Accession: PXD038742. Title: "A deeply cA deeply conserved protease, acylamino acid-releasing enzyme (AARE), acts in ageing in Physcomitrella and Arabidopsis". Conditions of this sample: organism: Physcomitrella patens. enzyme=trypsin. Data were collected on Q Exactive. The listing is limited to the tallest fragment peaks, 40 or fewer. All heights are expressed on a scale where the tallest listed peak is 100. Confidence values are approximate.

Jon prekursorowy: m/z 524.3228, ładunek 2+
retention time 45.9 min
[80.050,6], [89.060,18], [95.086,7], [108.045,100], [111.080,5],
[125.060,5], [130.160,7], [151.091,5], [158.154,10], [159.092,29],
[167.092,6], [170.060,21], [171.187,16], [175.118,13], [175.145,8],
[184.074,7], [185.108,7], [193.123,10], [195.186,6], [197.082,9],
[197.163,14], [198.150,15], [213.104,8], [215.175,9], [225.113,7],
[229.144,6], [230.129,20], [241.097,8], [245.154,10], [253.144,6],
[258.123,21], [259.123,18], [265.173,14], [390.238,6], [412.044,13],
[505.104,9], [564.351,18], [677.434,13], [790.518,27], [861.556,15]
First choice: WALLYLLR - 99%
Modified residues: none
Molecular formula: C53H82N12O10
Error: +3.2 ppm
Share of listed intensity explained: 29%
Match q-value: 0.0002
Neutral mass: 1046.631 Da
Identified fragments:
  159.092 imm(W)
  175.118 y1
  230.129 a2
  258.123 b2
  390.238 int. LLY
  564.351 y4
  677.434 y5
  790.518 y6
  861.556 y7